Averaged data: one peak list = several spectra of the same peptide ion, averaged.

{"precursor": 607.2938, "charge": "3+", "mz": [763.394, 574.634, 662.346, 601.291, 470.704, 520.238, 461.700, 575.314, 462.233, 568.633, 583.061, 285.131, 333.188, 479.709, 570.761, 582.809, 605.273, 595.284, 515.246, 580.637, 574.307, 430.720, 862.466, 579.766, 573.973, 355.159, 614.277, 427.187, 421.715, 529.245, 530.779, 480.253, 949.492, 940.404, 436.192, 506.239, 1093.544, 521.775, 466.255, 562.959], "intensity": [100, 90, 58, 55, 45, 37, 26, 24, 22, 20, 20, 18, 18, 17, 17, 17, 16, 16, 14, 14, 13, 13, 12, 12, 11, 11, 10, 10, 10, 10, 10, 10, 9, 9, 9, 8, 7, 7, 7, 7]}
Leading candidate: [iTRAQ4plex]-S[Phospho]RTASGSSVTSLEGTR
ID confidence: low, 40%
Other candidates: [iTRAQ4plex]-SRTAS[Phospho]GSSVTSLEGTR - very low, 35%; [iTRAQ4plex]-SRT[Phospho]ASGSSVTSLEGTR - very low, 15%
Positional isomers that this scan does not fully resolve.
Interpreted peaks under the best match: [(285.131, "b3^2"), (333.188, "y3"), (355.159, "b5-H2O^2"), (427.187, "b7-H2O^2"), (430.720, "b8-H3PO4^2"), (436.192, "b7^2"), (462.233, "y4"), (470.704, "b8-H2O^2"), (479.709, "b8^2"), (480.253, "b9-H3PO4^2"), (520.238, "b9-H2O^2"), (529.245, "b9^2"), (530.779, "b10-H3PO4^2"), (570.761, "b10-H2O^2"), (574.634, "precursor-H3PO4^3"), (575.314, "y5"), (579.766, "b10^2"), (601.291, "precursor-H2O^3"), (614.277, "b11-H2O^2"), (662.346, "y6"), (763.394, "y7"), (862.466, "y8"), (940.404, "b8-H2O"), (949.492, "y9"), (1093.544, "y11")]

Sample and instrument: The sample under study is from Mus musculus. The technique used to fragment the peptides was HCD.